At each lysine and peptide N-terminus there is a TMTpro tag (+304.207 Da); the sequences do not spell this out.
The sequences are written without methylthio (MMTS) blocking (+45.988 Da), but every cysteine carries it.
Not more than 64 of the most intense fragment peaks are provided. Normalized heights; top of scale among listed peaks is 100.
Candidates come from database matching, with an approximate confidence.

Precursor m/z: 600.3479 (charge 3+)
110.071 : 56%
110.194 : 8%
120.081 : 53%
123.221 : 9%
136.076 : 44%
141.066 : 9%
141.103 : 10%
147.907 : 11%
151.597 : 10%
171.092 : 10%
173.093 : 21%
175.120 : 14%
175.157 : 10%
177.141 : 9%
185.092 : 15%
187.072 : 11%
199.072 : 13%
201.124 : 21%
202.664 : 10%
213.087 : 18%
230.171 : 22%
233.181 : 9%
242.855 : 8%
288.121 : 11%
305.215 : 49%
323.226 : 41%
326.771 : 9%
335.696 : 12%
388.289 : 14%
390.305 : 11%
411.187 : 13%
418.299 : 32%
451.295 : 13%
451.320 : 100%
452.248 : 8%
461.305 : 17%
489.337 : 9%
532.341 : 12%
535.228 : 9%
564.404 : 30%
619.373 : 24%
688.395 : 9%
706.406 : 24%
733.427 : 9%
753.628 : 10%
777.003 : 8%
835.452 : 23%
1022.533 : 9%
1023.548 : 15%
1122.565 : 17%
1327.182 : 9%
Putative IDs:
#1 LNSSETADLLK - 99%
Elemental formula: C66[13C]14H137N15[15N]4O26 | Mass error: -6.4 ppm | Share of listed intensity explained: 36% | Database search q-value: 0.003 | Species: Homo sapiens
Peak assignments: internal TAD = 288.121, intact tag = 305.215, a1 = 390.305, b1 = 418.299, y1 = 451.320, b2 = 532.341, y2 = 564.404, b3 = 619.373, b4-H2O = 688.395, b4 = 706.406, b5 = 835.452, b8 = 1122.565

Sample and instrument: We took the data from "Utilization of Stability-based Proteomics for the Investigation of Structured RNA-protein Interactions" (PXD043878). Material from Homo sapiens was analysed. Conditions of this sample: strain: LNCaP; material: nuclear lysate. Peptides were produced with trypsin as the protease. Acquisition details: instrument Orbitrap Exploris 480, fragmentation HCD.